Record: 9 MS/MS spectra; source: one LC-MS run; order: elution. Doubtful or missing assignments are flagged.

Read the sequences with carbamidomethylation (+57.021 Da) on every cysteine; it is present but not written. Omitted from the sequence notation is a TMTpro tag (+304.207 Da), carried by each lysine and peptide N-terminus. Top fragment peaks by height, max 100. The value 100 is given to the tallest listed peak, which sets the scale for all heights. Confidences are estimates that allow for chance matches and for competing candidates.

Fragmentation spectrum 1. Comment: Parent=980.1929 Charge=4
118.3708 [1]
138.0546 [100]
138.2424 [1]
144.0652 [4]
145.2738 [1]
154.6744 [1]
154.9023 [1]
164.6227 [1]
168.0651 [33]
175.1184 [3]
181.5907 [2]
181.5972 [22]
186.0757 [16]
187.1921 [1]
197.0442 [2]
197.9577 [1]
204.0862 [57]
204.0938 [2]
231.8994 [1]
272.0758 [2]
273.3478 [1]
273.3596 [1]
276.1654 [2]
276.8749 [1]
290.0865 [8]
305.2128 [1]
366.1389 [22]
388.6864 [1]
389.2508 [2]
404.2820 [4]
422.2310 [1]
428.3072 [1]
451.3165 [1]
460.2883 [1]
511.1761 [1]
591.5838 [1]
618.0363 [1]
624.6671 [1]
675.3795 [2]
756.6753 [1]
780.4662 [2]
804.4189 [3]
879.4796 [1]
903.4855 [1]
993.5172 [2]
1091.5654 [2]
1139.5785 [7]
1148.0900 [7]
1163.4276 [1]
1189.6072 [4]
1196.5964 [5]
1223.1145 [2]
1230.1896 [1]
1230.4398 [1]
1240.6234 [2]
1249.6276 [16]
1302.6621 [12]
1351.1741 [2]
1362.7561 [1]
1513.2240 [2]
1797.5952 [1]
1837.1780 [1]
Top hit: VNASTTDPNSTVEQSALTR and an N-glycan of composition HexNAc4Hex5 (+1622.582 Da), position not fixed by the fragments (probable, 90%)
What each peak is:
138.05 oxonium HexNAc fragment
144.07 oxonium HexNAc fragment
168.07 oxonium HexNAc-2H2O
175.12 y(1)
186.08 oxonium HexNAc-H2O
204.09 oxonium HexNAc
276.17 y(2)
305.21 intact tag
366.14 oxonium HexHexNAc
389.25 y(3)
404.28 b(1)
460.29 y(4)
675.38 y(6)
804.42 y(7)
903.49 y(8)
993.52 b(7)
1091.57 y(10)
1148.09 Y0++
1249.63 Y1++
1302.66 y(12)
1351.17 Y2++
1513.22 Y4++

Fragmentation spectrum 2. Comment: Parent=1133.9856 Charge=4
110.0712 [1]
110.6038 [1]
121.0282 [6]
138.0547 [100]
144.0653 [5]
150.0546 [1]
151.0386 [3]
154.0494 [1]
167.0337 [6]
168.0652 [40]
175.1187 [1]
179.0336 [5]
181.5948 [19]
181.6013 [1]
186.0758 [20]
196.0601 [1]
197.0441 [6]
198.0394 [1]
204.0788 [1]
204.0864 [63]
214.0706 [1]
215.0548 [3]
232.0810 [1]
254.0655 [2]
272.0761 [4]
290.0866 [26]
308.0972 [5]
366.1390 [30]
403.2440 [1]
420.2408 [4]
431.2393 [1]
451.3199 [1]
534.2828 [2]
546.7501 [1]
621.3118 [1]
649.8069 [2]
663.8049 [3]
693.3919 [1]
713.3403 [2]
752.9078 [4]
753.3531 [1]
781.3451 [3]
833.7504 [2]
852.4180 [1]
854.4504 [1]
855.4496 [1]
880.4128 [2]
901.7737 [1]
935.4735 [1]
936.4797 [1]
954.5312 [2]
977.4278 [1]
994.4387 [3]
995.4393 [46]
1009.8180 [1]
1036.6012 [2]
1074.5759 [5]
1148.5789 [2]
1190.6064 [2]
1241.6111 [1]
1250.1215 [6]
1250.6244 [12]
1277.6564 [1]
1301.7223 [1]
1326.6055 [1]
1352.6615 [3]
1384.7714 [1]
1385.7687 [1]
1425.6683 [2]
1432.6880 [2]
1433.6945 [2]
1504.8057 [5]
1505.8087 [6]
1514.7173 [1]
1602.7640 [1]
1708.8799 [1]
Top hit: DNSCVDPPHVPNATIVTR + an N-glycan of composition HexNAc4Hex5NeuGc2 (+2236.762 Da) (site open) (probable, 90%)
What each peak is:
110.07 imm. H
138.05 oxonium HexNAc fragment
144.07 oxonium HexNAc fragment
168.07 oxonium HexNAc-2H2O
175.12 y(1)
186.08 oxonium HexNAc-H2O
204.09 oxonium HexNAc
290.09 oxonium NeuGc-H2O
308.10 oxonium NeuGc
366.14 oxonium HexHexNAc
420.24 b(1)
431.24 internal PPHV
534.28 b(2)
621.31 b(3)
663.80 b(9)++
713.34 b(10)++
753.35 b(11)-NH3++
781.35 b(4)
833.75 Y1+++
852.42 a(5)
880.41 b(5)
977.43 b(6)-H2O
995.44 b(6)
1148.58 Y0++
1250.12 Y1++
1250.62 Y1++ 13C
1301.72 y(12)
1326.61 b(9)
1425.67 b(10)
1432.69 Y3++

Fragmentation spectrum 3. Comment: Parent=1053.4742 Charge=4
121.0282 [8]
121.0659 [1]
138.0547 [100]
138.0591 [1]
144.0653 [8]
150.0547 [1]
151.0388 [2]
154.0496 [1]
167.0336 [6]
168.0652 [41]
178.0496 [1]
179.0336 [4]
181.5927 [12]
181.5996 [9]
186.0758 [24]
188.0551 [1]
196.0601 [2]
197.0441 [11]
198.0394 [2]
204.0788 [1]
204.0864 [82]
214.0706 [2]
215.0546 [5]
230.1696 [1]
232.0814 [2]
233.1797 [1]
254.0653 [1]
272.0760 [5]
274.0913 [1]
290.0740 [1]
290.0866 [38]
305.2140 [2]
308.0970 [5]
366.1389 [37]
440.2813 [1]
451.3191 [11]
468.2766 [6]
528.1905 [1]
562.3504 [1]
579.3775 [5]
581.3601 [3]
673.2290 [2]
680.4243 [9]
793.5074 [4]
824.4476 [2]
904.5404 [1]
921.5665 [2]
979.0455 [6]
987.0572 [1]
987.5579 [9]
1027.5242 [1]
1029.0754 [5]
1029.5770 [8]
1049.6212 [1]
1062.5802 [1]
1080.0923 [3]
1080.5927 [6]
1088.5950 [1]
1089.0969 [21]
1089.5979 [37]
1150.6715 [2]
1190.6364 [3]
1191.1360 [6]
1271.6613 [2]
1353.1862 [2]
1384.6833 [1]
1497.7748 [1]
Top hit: YLN(+2236.76)ETQQLTQK (probable, 90%)
Intensity explained: 79%; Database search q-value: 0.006
What each peak is:
138.05 oxonium HexNAc fragment
144.07 oxonium HexNAc fragment
168.07 oxonium HexNAc-2H2O
186.08 oxonium HexNAc-H2O
204.09 oxonium HexNAc
290.09 oxonium NeuGc-H2O
305.21 intact tag
308.10 oxonium NeuGc
366.14 oxonium HexHexNAc
440.28 a(1)
451.32 y(1)
468.28 b(1)
528.19 oxonium Hex2HexNAc
562.35 y(2)-NH3
579.38 y(2)
581.36 b(2)
680.42 y(3)
793.51 y(4)
824.45 b(4)
904.54 y(5)-NH3
921.57 y(5)
987.56 Y0++
1049.62 y(6)
1089.10 Y1++
1089.60 Y1++ 13C
1150.67 y(7)
1190.64 Y2++
1191.14 Y2++ 13C
1271.66 Y3++

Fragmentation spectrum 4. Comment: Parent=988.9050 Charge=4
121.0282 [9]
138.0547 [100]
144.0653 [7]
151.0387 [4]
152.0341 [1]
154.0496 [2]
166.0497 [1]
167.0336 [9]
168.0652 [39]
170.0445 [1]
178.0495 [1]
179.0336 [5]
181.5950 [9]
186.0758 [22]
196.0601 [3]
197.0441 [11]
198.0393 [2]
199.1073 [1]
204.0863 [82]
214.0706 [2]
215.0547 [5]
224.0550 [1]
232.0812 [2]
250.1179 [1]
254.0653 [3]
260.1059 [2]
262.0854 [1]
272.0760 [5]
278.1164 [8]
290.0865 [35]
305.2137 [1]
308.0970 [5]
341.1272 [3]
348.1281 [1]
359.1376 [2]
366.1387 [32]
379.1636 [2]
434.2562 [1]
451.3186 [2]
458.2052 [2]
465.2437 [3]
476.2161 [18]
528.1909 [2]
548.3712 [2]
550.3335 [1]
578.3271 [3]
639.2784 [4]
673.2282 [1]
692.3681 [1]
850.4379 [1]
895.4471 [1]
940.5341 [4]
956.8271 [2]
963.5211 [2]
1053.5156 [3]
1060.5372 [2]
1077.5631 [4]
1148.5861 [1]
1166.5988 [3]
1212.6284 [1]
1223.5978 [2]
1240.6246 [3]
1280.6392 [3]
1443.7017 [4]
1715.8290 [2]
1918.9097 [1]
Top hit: CIN(+2236.76)GTINYPTCV (probable, 90%)
Intensity explained: 79%; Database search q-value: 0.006
What each peak is:
138.05 oxonium HexNAc fragment
144.07 oxonium HexNAc fragment
168.07 oxonium HexNAc-2H2O
186.08 oxonium HexNAc-H2O
199.11 internal PT
204.09 oxonium HexNAc
260.11 y(2)-H2O
262.09 internal TC
278.12 y(2)
290.09 oxonium NeuGc-H2O
305.21 intact tag
308.10 oxonium NeuGc
341.13 internal PTC-H2O
359.14 internal PTC
366.14 oxonium HexHexNAc
379.16 y(3)
458.21 y(4)-H2O
465.24 b(1)
476.22 y(4)
528.19 oxonium Hex2HexNAc
550.33 a(2)
578.33 b(2)
639.28 y(5)
692.37 b(3)
850.44 b(5)
963.52 b(6)
1060.54 b(7)-NH3
1077.56 b(7)
1212.63 a(8)
1223.60 b(8)-NH3
1240.62 b(8)
1715.83 Y0
1918.91 Y1

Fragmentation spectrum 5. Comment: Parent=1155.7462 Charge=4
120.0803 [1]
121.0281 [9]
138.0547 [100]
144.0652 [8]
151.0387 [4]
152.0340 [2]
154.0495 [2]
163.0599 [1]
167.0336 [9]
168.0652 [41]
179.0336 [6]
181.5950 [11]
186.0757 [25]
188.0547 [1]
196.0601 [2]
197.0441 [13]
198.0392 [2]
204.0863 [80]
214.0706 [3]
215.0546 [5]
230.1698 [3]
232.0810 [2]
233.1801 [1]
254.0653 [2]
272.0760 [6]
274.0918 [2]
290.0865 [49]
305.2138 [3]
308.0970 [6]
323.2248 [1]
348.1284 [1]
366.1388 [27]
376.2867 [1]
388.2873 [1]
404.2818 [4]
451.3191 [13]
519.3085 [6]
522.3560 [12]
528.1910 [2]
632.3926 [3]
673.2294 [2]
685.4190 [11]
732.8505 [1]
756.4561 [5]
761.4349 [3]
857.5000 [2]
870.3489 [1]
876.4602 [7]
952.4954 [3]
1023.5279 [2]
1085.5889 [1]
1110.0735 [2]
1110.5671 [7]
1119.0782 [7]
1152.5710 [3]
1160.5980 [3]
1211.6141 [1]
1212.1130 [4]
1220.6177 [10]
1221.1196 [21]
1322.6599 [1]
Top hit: VDLEDFENNTAYAK plus an N-glycan near 2383 Da; its composition is open (probable, 90%)
What each peak is:
120.08 imm. F
138.05 oxonium HexNAc fragment
144.07 oxonium HexNAc fragment
168.07 oxonium HexNAc-2H2O
186.08 oxonium HexNAc-H2O
204.09 oxonium HexNAc
290.09 oxonium NeuGc-H2O
305.21 intact tag
308.10 oxonium NeuGc
366.14 oxonium HexHexNAc
376.29 a(1)
404.28 b(1)
451.32 y(1)
519.31 b(2)
522.36 y(2)
528.19 oxonium Hex2HexNAc
632.39 b(3)
685.42 y(3)
756.46 y(4)
761.43 b(4)
857.50 y(5)
876.46 b(5)
1023.53 b(6)
1085.59 y(7)
1119.08 Y0++
1152.57 b(7)
1220.62 Y1++
1221.12 Y1++ 13C

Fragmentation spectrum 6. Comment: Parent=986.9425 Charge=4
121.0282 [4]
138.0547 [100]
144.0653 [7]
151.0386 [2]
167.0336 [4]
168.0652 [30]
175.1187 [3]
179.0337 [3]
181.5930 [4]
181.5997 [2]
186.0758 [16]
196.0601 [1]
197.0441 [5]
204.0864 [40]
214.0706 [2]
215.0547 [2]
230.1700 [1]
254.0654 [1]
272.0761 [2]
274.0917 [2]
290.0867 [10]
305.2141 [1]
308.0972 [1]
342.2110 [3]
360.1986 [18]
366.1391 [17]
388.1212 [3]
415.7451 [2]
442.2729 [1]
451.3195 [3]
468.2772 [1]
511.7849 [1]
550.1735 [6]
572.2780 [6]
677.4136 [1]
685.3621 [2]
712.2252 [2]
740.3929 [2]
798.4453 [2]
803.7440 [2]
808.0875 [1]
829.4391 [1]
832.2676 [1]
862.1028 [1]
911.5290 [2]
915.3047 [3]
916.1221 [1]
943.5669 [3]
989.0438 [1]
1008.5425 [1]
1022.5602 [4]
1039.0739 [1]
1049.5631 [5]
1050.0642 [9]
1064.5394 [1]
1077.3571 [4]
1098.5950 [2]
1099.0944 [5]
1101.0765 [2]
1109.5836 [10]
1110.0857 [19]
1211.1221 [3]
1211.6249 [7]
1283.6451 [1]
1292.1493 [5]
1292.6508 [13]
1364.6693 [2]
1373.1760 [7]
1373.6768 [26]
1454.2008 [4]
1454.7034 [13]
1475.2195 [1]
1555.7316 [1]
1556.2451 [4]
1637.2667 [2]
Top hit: no reliable match

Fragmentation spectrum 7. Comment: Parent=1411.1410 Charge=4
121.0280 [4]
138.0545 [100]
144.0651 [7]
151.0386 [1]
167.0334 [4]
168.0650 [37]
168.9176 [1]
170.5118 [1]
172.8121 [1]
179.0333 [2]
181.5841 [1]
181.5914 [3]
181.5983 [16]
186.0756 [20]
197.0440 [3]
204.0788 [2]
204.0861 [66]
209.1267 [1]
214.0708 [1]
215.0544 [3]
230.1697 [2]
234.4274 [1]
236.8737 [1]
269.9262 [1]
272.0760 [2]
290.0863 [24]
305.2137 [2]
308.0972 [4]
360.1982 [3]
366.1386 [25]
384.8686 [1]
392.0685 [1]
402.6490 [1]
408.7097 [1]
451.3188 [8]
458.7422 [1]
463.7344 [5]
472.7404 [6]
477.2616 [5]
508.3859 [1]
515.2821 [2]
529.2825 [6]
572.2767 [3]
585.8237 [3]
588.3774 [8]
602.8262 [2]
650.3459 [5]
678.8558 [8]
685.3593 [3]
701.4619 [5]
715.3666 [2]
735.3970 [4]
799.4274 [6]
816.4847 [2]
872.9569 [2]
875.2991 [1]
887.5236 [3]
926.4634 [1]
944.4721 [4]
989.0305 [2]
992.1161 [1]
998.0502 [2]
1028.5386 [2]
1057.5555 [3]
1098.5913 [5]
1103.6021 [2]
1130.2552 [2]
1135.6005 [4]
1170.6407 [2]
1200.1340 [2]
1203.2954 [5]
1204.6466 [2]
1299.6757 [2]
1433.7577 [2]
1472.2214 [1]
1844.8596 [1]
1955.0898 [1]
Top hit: GDTHTQILEGLQFN(+2236.76)LTQTSEADIHK (probable, 90%)
Intensity explained: 82%; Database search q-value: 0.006
What each peak is:
138.05 oxonium HexNAc fragment
144.07 oxonium HexNAc fragment
168.07 oxonium HexNAc-2H2O
186.08 oxonium HexNAc-H2O
204.09 oxonium HexNAc
290.09 oxonium NeuGc-H2O
305.21 intact tag
308.10 oxonium NeuGc
366.14 oxonium HexHexNAc
408.71 b(5)++
451.32 y(1)
463.73 b(6)-H2O++
472.74 b(6)++
477.26 b(2)
529.28 b(7)++
585.82 b(8)++
588.38 y(2)
602.83 y(8)++
650.35 b(9)++
678.86 b(10)++
701.46 y(3)
715.37 b(4)
735.40 b(11)++
799.43 b(12)++
816.48 y(4)
872.96 b(13)++
887.52 y(5)
926.46 b(6)-H2O
944.47 b(6)
1028.54 b(16)-NH3++
1057.56 b(7)
1103.60 y(7)
1135.60 Y0+++
1170.64 b(8)
1203.30 Y1+++
1204.65 y(8)
1299.68 b(9)
1433.76 y(10)

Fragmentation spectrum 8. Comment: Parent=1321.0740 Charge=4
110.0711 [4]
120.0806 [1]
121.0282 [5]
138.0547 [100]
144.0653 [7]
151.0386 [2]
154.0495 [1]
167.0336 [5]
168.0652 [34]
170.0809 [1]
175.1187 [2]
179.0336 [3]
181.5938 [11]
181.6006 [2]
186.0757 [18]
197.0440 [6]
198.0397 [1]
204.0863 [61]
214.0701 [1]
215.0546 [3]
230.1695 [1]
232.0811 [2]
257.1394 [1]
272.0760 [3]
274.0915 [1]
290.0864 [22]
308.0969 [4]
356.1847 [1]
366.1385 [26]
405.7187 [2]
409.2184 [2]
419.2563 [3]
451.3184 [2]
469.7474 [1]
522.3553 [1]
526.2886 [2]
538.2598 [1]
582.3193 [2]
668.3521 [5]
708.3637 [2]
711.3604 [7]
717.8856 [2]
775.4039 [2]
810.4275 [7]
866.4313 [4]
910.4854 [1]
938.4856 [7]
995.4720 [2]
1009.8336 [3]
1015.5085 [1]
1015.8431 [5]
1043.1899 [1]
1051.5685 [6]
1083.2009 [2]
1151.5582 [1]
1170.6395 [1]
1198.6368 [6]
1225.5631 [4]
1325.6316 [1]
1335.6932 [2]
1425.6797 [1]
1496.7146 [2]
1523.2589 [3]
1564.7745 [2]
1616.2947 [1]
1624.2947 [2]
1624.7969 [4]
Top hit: NYEVQLFHVN(+2236.76)ATVTEEGTGLEFSR (probable, 90%)
Intensity explained: 83%; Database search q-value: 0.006
What each peak is:
110.07 imm. H
120.08 imm. F
138.05 oxonium HexNAc fragment
144.07 oxonium HexNAc fragment
168.07 oxonium HexNAc-2H2O
175.12 y(1)
186.08 oxonium HexNAc-H2O
204.09 oxonium HexNAc
290.09 oxonium NeuGc-H2O
308.10 oxonium NeuGc
366.14 oxonium HexHexNAc
409.22 y(3)
419.26 b(1)
538.26 y(4)
582.32 b(2)
668.35 b(8)++
708.36 y(6)
711.36 b(3)
717.89 b(9)++
810.43 b(4)
866.43 y(8)
910.49 b(13)++
938.49 b(5)
995.47 y(9)
1015.51 Y0+++
1015.84 Y0+++ 13C
1051.57 b(6)
1083.20 Y1+++
1170.64 a(7)
1198.64 b(7)
1225.56 y(11)
1335.69 b(8)
1425.68 y(13)
1496.71 y(14)
1624.29 Y1++
1624.80 Y1++ 13C

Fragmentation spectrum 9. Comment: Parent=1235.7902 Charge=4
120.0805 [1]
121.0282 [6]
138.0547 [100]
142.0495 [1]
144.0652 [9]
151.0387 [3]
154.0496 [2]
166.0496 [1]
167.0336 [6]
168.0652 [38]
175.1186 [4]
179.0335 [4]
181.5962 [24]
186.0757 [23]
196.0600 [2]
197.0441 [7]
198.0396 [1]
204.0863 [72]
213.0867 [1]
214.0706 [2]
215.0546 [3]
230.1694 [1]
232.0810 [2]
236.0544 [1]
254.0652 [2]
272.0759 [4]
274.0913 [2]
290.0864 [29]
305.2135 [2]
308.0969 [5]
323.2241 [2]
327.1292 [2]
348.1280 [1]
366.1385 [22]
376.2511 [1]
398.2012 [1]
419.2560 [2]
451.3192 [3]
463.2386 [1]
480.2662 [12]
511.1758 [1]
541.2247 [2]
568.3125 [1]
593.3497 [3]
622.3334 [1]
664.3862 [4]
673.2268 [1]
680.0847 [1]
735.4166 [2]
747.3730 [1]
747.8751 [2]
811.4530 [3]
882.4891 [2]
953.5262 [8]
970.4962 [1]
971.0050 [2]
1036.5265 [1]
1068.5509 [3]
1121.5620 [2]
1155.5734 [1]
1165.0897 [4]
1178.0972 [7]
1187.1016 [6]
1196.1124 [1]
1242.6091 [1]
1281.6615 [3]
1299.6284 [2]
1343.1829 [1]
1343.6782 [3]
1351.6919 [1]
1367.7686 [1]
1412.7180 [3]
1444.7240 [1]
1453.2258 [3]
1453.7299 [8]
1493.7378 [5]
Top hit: N(+2236.76)ISEGFSGIPDNVDAAFALPAHR picked at isotope +1 (probable, 90%)
Intensity explained: 74%; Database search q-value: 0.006
What each peak is:
120.08 imm. F
138.05 oxonium HexNAc fragment
144.07 oxonium HexNAc fragment
168.07 oxonium HexNAc-2H2O
175.12 y(1)
186.08 oxonium HexNAc-H2O
204.09 oxonium HexNAc
213.09 internal PD
290.09 oxonium NeuGc-H2O
305.21 intact tag
308.10 oxonium NeuGc
327.13 internal PDN
366.14 oxonium HexHexNAc
419.26 b(1)
463.24 y(4)-NH3
480.27 y(4)
541.22 internal PDNVD
593.35 y(5)
664.39 y(6)
747.37 y(14)++
747.88 y(14)++ 13C
811.45 y(7)
882.49 y(8)
953.53 y(9)
1068.55 y(10)
1281.66 y(12)
1351.69 Y0++
1453.23 Y1++
1453.73 Y1++ 13C
1493.74 y(14)

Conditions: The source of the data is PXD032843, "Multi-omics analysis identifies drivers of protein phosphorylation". Origin (species): Mus musculus. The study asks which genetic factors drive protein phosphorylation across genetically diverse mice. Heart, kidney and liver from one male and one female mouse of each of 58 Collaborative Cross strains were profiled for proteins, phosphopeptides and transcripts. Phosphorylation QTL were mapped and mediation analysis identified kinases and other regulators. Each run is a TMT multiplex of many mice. Sample details: strain: Collaborative Cross strains (mixed in multiplex); material: heart; treatment: fasted 6 hours; extract: Fe-NTA phosphopeptide enrichment; multiplexed samples: male and female mice of 58 Collaborative Cross strains plus pooled reference. The protein sample was treated with trypsin for digestion. Note that fragmentation was by HCD.